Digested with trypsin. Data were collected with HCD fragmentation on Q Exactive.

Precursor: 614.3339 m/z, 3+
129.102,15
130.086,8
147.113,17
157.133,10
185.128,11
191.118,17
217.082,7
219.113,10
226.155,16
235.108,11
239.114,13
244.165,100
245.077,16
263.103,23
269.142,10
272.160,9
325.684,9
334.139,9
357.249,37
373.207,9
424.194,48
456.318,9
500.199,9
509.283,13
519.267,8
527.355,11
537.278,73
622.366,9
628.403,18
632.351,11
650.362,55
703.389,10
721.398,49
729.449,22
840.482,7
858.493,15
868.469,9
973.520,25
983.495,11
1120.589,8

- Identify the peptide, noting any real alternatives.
  HTNALLAFDETTAVLPK
Est. probability: 99%
Alternative assignments: none

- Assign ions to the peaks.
  * 147.11 = y1
* 244.17 = y2
* 357.25 = y3
* 456.32 = y4
* 527.36 = y5
* 628.40 = y6
* 729.45 = y7
* 858.49 = y8
* 973.52 = y9
* 1120.59 = y10
* 239.11 = b2
* 424.19 = b4
* 537.28 = b5
* 269.14 = b5++
* 650.36 = b6
* 325.68 = b6++
* 721.40 = b7
* 868.47 = b8
* 983.50 = b9
* 129.10 = y1-H2O
* 130.09 = y1-NH3
* 226.16 = y2-H2O
* 840.48 = y8-H2O
* 519.27 = b5-H2O
* 632.35 = b6-H2O
* 703.39 = b7-H2O
* 509.28 = a5
* 622.37 = a6
* 157.13 = int. AL-CO
* 185.13 = int. AL
* 191.12 = int. AF-CO
* 217.08 = int. DE-CO
* 219.11 = int. AF
* 235.11 = int. FD-CO
* 245.08 = int. DE
* 263.10 = int. FD
* 272.16 = int. TAV
* 334.14 = int. AFD
* 373.21 = int. TTAV

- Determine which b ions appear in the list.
  b2, b4, b5, b6, b7, b8 and b9.